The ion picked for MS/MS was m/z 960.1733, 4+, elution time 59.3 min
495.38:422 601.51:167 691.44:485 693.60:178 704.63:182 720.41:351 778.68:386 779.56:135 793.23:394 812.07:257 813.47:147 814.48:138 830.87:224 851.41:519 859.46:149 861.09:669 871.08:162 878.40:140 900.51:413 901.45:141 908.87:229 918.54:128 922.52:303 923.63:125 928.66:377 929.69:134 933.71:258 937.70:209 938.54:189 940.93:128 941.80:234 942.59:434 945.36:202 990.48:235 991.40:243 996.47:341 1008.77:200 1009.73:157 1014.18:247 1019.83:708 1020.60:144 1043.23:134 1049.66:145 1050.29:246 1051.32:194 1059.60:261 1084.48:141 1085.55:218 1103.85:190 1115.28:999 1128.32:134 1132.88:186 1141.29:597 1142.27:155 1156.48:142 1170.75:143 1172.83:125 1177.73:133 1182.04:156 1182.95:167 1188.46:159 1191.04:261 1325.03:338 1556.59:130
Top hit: YSVGDASISYIETAVNEGC(cam)TPGSFC(cam)SYAC(cam)PVGYQK
Confidence: very likely, 90%
Modifications: carbamidomethylation on C19, carbamidomethylation on C25 and carbamidomethylation on C29 | Precursor mass error: -0.1 ppm | Explained intensity: 37% | Cleavages seen: 14 of 34 | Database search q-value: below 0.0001 | Residues whose order the peaks leave open: Y1-I8, S9-I11, E12-A14, C19-T20, P21-C25, P30-V31, G32-K35
Ion assignments: y4 (495.38), y6 (691.44), y7 (851.41), y8 (922.52), y9 (1085.55), y10 (1172.83), y15(2+) (861.09), y17(2+) (991.40), y18(2+) (1019.83), y19(2+) (1084.48), y20(2+) (1141.29), y21(2+) (1191.04), b8 (793.23), b11 (1156.48), b17(2+) (900.51), b20(2+) (1059.60), y8+i (923.63)

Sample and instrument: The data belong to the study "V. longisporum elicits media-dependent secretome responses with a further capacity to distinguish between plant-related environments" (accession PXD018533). The sample under study is from Verticillium longisporum. The study compares the secreted proteins (exoproteome) of the vascular plant pathogen Verticillium longisporum grown in different media, including non-plant media, pectin-rich simulated xylem medium and xylem sap extracted from Brassica napus. Pre-grown mycelium was shifted into each medium for four days, and supernatant proteins were analysed by gel-based label-free LC-MS/MS. Supernatant proteins precipitated with TCA/acetone, separated by 12% SDS-PAGE, lanes cut into ten slices, in-gel trypsin digestion; C18 PepMap nano-LC with LTQ Velos Pro MS/MS; Proteome Discoverer Sequest/Mascot search, spectral counting. Sample conditions: strain: Vl43; material: culture supernatant (exoproteome); medium: simulated xylem medium; time: 4 days in test medium after 4 days pre-culture. Protease used: trypsin. Fragment spectra were generated by CID and measured on LTQ Orbitrap Velos. Fragment m/z values are accurate only to about 0.5.